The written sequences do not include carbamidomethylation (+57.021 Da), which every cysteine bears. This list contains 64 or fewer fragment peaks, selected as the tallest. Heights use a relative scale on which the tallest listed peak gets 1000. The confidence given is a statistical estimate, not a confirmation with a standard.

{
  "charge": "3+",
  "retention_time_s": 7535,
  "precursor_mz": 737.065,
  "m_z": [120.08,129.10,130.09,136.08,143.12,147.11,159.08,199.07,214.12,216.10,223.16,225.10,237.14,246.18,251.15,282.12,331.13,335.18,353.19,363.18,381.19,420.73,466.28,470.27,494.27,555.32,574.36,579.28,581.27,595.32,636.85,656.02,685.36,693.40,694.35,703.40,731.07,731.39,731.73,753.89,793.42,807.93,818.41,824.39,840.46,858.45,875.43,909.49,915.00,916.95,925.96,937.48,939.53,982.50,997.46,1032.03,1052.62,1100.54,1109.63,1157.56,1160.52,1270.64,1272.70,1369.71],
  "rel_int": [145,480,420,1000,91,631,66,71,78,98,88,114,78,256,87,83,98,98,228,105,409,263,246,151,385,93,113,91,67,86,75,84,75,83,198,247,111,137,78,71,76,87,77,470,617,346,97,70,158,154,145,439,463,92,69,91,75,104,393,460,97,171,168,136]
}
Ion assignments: 147.11 y1+, 246.18 y2+, 574.36 y5+, 703.40 y6+, 840.46 y7+, 420.73 y7++, 939.53 y8+, 470.27 y8++, 1052.62 y9+, 1109.63 y10+, 555.32 y10++, 1272.70 y11+, 636.85 y11++, 693.40 y12++, 807.93 y15++, 858.45 y16++, 915.00 y17++, 656.02 y18+++, 381.19 b4+, 494.27 b5+, 595.32 b6+, 824.39 b9+, 937.48 b10+, 1100.54 b11+, 1157.56 b12+, 579.28 b12++, 1270.64 b13+, 1369.71 b14+, 685.36 b14++, 753.89 b15++, 818.41 b16++, 875.43 b17++, 925.96 b18++, 982.50 b19++, 1032.03 b20++, 130.09 y1-NH3+, 363.18 b4-H2O+, 916.95 b18-H2O++, 129.10 a2+, 353.19 a4+, 466.28 a5+, 909.49 a10+, 731.39 prec-NH3+++, 159.08 TG internal, 216.10 NT internal, 223.16 HI-CO internal, 225.10 SH internal, 237.14 VH internal, 251.15 HI internal, 282.12 GSH internal, 331.13 TGGD internal, 136.08 Y immonium
Ranking: {"VGSHITGGDLYGIVHENTLVK": 0.99}
Bond coverage: 16 of 20; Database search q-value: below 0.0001; Protein match: H(+)-transporting two-sector ATPase (100037424, A1E9B3); Protein positions: 143-163; Species: Bombyx mori; Measured neutral mass: 2208.173 Da; Order not fixed by the main ion series: V1-S3, G7-D9

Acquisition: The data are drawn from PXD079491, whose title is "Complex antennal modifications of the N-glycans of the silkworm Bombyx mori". Material from Bombyx mori was analysed. Recorded for this sample: extract: HILIC glycopeptide enrichment, trypsin in-solution digest. Protease used: trypsin. Acquired on Q Exactive HF with HCD.